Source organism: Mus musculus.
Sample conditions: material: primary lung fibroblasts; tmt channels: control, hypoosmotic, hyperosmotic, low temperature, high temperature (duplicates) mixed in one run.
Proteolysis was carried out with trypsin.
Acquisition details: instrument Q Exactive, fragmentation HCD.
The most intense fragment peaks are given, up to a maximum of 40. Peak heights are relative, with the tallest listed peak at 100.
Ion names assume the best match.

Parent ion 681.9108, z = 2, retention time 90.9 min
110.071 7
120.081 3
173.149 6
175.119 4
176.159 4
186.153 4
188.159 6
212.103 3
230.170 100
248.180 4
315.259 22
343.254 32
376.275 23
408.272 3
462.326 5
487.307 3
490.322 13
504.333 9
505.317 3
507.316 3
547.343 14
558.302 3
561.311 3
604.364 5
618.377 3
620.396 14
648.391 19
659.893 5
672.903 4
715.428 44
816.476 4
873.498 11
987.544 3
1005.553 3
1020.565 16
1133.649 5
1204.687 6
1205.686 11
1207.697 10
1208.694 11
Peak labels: imm F (120.081), PN internal (212.103), cleaved tag (230.170), a1 (315.259), b1 (343.254), y1 (376.275), a2 (462.326), y2-NH3 (487.307), b2 (490.322), y2 (504.333), b3 (547.343), y3 (618.377), a4 (620.396), b4 (648.391), precursor-H2O(2+) (672.903), y4 (715.428), y5 (816.476), y6 (873.498), b7 (987.544), y7 (1020.565)
Best match: [TMT6plex]-LFGTPNQK[TMT6plex]
Est. probability: 99%
Runners-up: none
Calculated monoisotopic mass: 1361.8073 Da
Precursor mass error: -0.2 ppm
Cleavages seen: 7 of 7
Protein: Epidermal growth factor receptor (Egfr, Q01279)
Taxon: Mus musculus
Observed mass: 1361.807 Da